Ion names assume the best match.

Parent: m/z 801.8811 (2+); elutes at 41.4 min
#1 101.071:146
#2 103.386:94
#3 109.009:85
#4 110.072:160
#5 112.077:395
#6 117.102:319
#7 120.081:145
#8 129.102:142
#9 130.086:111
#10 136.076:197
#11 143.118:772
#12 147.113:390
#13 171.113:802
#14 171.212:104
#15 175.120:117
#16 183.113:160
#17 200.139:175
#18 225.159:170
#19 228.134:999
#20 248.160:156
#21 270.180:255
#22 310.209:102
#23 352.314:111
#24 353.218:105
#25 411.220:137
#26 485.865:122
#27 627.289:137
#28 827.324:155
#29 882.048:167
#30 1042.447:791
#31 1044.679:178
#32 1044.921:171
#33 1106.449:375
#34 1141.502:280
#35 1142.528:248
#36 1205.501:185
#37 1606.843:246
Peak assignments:
- y1, 147.113
- y2, 248.160
- y3, 411.220
- y5, 627.289
- y9, 1106.449
- y10, 1205.501
- b2, 171.113
- b3, 270.180
- y1-H2O, 129.102
- y1-NH3, 130.086
- y9-CH4SO, 1042.447
- a2, 143.118
- imm Q, 101.071
- imm Y, 136.076
Top candidate: GIVQVSM[+15.9949]NMTDYTK - tentative or GIVQVSMNM[+15.9949]TDYTK - speculative
Source protein: glutamate formimidoyltransferase (TPE_0827, S5ZYW3)

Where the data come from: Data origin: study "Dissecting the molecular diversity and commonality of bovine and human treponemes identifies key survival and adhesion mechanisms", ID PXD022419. Recorded for this sample: organism: Treponema pedis; material: cell pellet. Digest: trypsin. The measurements were made on Q Exactive.